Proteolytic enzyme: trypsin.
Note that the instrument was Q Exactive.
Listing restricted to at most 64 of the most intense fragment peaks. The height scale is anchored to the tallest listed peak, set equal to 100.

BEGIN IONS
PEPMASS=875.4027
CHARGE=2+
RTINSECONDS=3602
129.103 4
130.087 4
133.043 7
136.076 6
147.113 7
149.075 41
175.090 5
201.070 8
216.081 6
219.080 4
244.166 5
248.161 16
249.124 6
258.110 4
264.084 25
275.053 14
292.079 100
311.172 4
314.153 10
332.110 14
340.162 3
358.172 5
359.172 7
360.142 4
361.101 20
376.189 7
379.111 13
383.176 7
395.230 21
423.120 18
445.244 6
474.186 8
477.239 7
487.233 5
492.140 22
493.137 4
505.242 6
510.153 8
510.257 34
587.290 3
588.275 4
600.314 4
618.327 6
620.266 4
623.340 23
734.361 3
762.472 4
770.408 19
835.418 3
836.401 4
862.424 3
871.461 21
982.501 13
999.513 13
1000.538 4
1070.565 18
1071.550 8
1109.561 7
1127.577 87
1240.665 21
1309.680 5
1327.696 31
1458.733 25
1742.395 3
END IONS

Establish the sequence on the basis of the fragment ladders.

From precursor m/z 875.4027 and charge 2+, the neutral mass comes to 1748.791 Da.

In the y series, reading runs from the C-terminus and begins at water plus a proton (19.018):
y1 147.113: +128.095 = K
y2 248.161: +101.048 = T
y3 395.230: +147.069 = F
y4 510.257: +115.027 = D
y5 623.340: +113.083 = L/I
y6 770.408: +147.068 = F
y7 871.461: +101.053 = T
y8 999.513: +128.052 = Q
y9 1070.565: +71.052 = A
y10 1127.577: +57.012 = G
y11 1240.665: +113.088 = L/I
y12 1327.696: +87.031 = S
y13 1458.733: +131.037 = M
MH+ exceeds the last y ion by 291.07, corresponding to a gap that could be C(+57.02) + M

b series from the N-terminal end, starting value H+ (1.007):
b2 292.079: +291.072 = a gap that could be C(+57.02) + M
b3 423.120: +131.041 = M
b4 510.153: +87.033 = S

Putting the steps together: <gap 291.072>MSLGAQTFLDFTK. This is not a full sequence. L = Leu or Ile.

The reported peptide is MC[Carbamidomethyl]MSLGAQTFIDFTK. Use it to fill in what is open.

291.072 = MC[Carbamidomethyl] (calculated 291.071)
Calculated mass 1748.794 Da; observed 1748.791 Da.

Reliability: almost certain, 99%
Assignments: b2 = 292.079, y10 = 1127.577, y4 = 510.257, y12 = 1327.696, y13 = 1458.733, a2 = 264.084, y5 = 623.340, b4-H2O = 492.140, y11 = 1240.665, y7 = 871.461, y3 = 395.230, int. C[Carbamidomethyl]MS-H2O = 361.101, y6 = 770.408, b3 = 423.120, y9 = 1070.565, y2 = 248.161, int. C[Carbamidomethyl]MS = 379.111, y8-NH3 = 982.501, y8 = 999.513, b4 = 510.153, int. MS-H2O = 201.070, y1 = 147.113, int. TFID = 477.239, immonium C(cam) = 133.043, int. FID = 376.189, y10-H2O = 1109.561, int. TF = 249.124, y12-H2O = 1309.680, int. GAQT = 358.172, y1-H2O = 129.103, y1-NH3 = 130.087, int. MS = 219.080